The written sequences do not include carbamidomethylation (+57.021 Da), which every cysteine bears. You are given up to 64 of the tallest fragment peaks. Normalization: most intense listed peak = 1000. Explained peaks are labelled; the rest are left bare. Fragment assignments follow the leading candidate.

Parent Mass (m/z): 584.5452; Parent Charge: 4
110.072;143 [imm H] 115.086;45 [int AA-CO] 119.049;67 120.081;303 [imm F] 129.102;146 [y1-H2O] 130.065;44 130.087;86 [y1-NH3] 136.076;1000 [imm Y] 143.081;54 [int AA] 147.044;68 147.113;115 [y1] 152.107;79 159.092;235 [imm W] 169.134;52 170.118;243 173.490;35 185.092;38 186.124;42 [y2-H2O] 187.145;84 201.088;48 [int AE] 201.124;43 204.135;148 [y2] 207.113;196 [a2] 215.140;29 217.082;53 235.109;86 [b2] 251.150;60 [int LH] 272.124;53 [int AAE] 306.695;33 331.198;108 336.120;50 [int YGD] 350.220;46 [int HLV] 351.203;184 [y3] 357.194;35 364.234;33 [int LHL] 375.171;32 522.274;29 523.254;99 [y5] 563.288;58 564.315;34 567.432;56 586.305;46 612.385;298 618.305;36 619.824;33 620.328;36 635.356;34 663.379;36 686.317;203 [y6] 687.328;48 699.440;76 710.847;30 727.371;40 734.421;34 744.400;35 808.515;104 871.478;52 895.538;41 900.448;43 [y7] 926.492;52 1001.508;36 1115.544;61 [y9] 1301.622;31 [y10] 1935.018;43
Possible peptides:
- YAAELHLVHWNTK(+86.04)YGDFGK, very likely, 90%
Mods: hydroxyisobutyrylation on K13
Precursor error: +3.6 ppm
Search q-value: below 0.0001
Protein: Carbonic anhydrase 2 (Ca2, P00920)
Measured neutral mass: 2334.152 Da

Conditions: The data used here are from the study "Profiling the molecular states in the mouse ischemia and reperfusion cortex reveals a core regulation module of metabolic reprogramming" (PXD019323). Origin (species): Mus musculus. Digestion protease: trypsin. Measured on Q Exactive Plus (HCD).